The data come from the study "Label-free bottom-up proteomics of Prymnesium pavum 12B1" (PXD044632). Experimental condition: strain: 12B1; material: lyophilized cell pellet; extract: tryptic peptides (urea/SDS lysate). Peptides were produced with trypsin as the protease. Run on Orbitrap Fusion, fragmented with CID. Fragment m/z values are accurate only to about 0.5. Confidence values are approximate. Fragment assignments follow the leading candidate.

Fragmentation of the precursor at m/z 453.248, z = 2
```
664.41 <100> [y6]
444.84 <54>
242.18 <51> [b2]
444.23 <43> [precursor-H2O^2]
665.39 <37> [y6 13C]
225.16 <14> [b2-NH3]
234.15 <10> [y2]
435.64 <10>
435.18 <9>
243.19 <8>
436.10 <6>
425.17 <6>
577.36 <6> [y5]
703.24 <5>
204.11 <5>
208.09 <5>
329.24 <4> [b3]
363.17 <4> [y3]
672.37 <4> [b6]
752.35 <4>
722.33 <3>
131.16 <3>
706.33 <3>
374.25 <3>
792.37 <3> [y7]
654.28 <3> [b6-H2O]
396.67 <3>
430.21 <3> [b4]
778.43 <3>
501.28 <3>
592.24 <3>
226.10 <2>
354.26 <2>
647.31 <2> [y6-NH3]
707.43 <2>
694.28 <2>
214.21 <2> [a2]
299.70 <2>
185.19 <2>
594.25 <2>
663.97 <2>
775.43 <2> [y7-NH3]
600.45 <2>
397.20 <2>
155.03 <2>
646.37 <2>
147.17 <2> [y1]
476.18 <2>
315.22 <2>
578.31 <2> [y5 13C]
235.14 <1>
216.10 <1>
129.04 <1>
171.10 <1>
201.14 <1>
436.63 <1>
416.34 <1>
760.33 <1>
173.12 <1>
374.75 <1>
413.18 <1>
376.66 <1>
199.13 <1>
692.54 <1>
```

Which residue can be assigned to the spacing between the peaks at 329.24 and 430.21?
Gap of 100.97 observed, consistent with residue mass 101.05 for threonine (T).

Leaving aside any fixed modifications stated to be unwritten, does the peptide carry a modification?
Modifications to report: none.

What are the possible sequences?
LQSTIESK
Confidence in the match: confident, 99%